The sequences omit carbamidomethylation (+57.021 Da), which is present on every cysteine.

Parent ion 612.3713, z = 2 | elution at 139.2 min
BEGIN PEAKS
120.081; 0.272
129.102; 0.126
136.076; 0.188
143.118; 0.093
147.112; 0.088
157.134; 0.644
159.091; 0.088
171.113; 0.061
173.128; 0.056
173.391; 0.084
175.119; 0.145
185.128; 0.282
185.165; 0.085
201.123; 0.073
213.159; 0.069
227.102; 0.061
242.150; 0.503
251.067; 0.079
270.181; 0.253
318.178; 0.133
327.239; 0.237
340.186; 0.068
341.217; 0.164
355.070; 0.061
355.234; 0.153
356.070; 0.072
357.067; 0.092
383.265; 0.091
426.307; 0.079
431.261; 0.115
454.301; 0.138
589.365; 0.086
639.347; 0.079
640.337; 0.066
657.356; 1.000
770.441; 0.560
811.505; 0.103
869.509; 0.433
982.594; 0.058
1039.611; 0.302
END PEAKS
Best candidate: AIGLVIPELNGK
Conf.: 99%
Could also be: n/a
PTMs: none
Formula: C56H98N14O16
Theoretical neutral mass: 1222.7285 Da
Explained intensity: 78%
Bond coverage: 8 of 11
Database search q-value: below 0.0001
Precursor neutral mass: 1222.728 Da
Order not shown by the fragments: A1-I2, P7-E8, N10-G11
Peak annotations:
BEGIN PEAKS
120.081; 0.272 unassigned
129.102; 0.126 y1-H2O
136.076; 0.188 unassigned
143.118; 0.093 int(IG-CO)
147.112; 0.088 y1
157.134; 0.644 a2
159.091; 0.088 unassigned
171.113; 0.061 int(IG)
173.128; 0.056 unassigned
173.391; 0.084 unassigned
175.119; 0.145 unassigned
185.128; 0.282 b2
185.165; 0.085 int(LV-CO)
201.123; 0.073 unassigned
213.159; 0.069 int(LV)
227.102; 0.061 int(PE)
242.150; 0.503 b3
251.067; 0.079 unassigned
270.181; 0.253 int(GLV)
318.178; 0.133 y3
327.239; 0.237 a4
340.186; 0.068 int(IPE)
341.217; 0.164 unassigned
355.070; 0.061 unassigned
355.234; 0.153 b4
356.070; 0.072 unassigned
357.067; 0.092 unassigned
383.265; 0.091 int(IGLV)
426.307; 0.079 a5
431.261; 0.115 y4
454.301; 0.138 b5
589.365; 0.086 unassigned
639.347; 0.079 y6-H2O
640.337; 0.066 unassigned
657.356; 1.000 y6
770.441; 0.560 y7
811.505; 0.103 unassigned
869.509; 0.433 y8
982.594; 0.058 y9
1039.611; 0.302 y10
END PEAKS

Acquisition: Experimental condition: organism: human gut microbiota; material: fecal microbes (stool). Digestion was done with trypsin. The fragmentation method was HCD, and the measurements were made on Orbitrap Fusion.